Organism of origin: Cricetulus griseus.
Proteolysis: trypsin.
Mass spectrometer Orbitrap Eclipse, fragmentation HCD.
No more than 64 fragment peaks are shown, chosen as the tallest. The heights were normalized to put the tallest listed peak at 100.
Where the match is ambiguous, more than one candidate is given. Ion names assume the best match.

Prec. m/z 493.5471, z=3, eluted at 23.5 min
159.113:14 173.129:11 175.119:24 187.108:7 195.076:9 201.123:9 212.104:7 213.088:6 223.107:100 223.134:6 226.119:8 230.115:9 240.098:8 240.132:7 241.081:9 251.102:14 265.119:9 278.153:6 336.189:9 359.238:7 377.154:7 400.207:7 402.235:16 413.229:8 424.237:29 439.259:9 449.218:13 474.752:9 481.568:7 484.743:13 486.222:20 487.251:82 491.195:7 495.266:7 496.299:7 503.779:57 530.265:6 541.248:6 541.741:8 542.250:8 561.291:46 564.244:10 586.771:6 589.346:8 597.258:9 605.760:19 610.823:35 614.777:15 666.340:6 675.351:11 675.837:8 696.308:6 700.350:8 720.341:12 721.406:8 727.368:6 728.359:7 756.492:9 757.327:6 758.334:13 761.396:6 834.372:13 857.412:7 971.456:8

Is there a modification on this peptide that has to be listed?
No, none.

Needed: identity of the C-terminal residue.
Lysine, i.e. K.

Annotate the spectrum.
y2 +MK = 278.153, y4 +GN = 449.218, y5 +D = 564.244, y7 +GV = 720.341, y8 +N = 834.372, y9 +H = 971.456, y9++ = 486.222, y11++ +EQ = 614.777, y12++ +Y = 696.308, b2 +SY = 251.102, y10-H2O++ = 541.248, y10-NH3++ = 541.741, y11-H2O++ = 605.760, a2 = 223.107

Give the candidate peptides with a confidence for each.
SYEQHNGVDGNMK
Certainty: almost certain

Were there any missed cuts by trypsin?
Count: 0.

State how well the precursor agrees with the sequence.
m/z (calc) = 493.5491; error = -4.1 ppm.

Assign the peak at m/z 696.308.
That peak, m/z 696.308, is y12++: the last 12 residues (YEQHNGVDGNMK), charge 2+.